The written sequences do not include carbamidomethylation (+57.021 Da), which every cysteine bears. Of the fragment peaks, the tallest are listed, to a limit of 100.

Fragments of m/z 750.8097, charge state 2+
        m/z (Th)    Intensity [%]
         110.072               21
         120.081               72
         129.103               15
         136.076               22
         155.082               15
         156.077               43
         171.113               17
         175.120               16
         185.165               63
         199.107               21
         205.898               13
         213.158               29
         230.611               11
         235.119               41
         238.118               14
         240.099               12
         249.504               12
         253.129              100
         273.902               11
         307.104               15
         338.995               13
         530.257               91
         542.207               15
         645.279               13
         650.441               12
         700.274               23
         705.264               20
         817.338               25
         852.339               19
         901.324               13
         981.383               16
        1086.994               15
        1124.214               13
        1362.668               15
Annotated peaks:
  110.072 imm H
  120.081 imm F
  136.076 imm Y
  155.082 internal-PG
  156.077 y1
  171.113 a2
  199.107 b2
  235.119 y2-H2O
  238.118 b3-H2O
  253.129 y2
  542.207 y4
  700.274 y11^2+
  705.264 y5
  852.339 y6
  981.383 y7
Possible identities:
#1 TPGTYEFYCEPH - very high
Molecular formula: C68H89N15O22S; Precursor mass error: +1.4 ppm; Explained intensity: 53%; Backbone bonds with an ion: 8 of 11; Precursor neutral mass: 1499.605 Da

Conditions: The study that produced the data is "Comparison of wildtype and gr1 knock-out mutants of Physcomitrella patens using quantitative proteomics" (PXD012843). The sample comes from Physcomitrium patens. The study asks how loss of the plastid/mitochondrial glutathione reductase GR1 affects the moss proteome and redox balance. Wild-type background (redox sensor line) and gr1 knockout protonema were metabolically labelled with 15N and mixed, under low light or after 1 h of high light, with one label swap per light condition. Sample details: material: protonema; treatment: low light; mixed genotypes: wild type background (plastid roGFP2 sensor line) and gr1 knockout. Enzyme used for proteolysis: trypsin. Acquired on Q Exactive with HCD.